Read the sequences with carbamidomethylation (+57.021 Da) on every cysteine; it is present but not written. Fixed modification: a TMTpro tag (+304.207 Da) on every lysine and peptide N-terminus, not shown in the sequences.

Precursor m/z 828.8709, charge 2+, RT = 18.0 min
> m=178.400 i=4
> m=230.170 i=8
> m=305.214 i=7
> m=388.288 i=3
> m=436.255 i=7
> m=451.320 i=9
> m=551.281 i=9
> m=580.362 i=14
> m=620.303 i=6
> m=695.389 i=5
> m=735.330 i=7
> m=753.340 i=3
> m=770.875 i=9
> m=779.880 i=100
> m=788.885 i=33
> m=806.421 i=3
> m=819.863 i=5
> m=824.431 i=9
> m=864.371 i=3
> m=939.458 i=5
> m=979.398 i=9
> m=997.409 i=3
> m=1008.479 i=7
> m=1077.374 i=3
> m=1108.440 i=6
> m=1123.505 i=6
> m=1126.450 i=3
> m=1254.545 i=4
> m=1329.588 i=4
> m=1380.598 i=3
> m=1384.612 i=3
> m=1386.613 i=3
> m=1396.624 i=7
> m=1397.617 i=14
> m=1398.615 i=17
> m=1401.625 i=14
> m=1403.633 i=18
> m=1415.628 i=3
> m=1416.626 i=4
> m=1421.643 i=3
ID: MDS(ph)DEDEK - 0.99
Modified residues: phosphorylation on S3 | Error: +1.5 ppm | Explained intensity: 57% | Protein: Protein IWS1 homolog (IWS1, Q96ST2) | Position in protein: 375-382 | Observed mass: 1655.727 Da | Residues the ladder does not order: none
Fragment annotation:
> m=178.400 i=4 "unknown"
> m=230.170 i=8 "unknown"
> m=305.214 i=7 "cleaved tag"
> m=388.288 i=3 "unknown"
> m=436.255 i=7 "b1"
> m=451.320 i=9 "y1"
> m=551.281 i=9 "b2"
> m=580.362 i=14 "y2"
> m=620.303 i=6 "b3-H3PO4"
> m=695.389 i=5 "y3"
> m=735.330 i=7 "b4-H3PO4"
> m=753.340 i=3 "unknown"
> m=770.875 i=9 "unknown"
> m=779.880 i=100 "precursor-H3PO4^2"
> m=788.885 i=33 "unknown"
> m=806.421 i=3 "y4-H2O"
> m=819.863 i=5 "precursor-H2O^2"
> m=824.431 i=9 "y4"
> m=864.371 i=3 "b5-H3PO4"
> m=939.458 i=5 "y5"
> m=979.398 i=9 "b6-H3PO4"
> m=997.409 i=3 "unknown"
> m=1008.479 i=7 "y6-H3PO4"
> m=1077.374 i=3 "b6"
> m=1108.440 i=6 "b7-H3PO4"
> m=1123.505 i=6 "y7-H3PO4"
> m=1126.450 i=3 "unknown"
> m=1254.545 i=4 "unknown"
> m=1329.588 i=4 "unknown"
> m=1380.598 i=3 "unknown"
> m=1384.612 i=3 "unknown"
> m=1386.613 i=3 "unknown"
> m=1396.624 i=7 "unknown"
> m=1397.617 i=14 "unknown"
> m=1398.615 i=17 "unknown"
> m=1401.625 i=14 "unknown"
> m=1403.633 i=18 "unknown"
> m=1415.628 i=3 "unknown"
> m=1416.626 i=4 "unknown"
> m=1421.643 i=3 "unknown"

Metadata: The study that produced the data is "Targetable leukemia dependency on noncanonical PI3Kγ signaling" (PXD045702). Sample: Homo sapiens. Experimental condition: extract: phosphopeptide enrichment (Fe-NTA). Digestion: trypsin. Instrument: Orbitrap Fusion Lumos (fragmentation by HCD).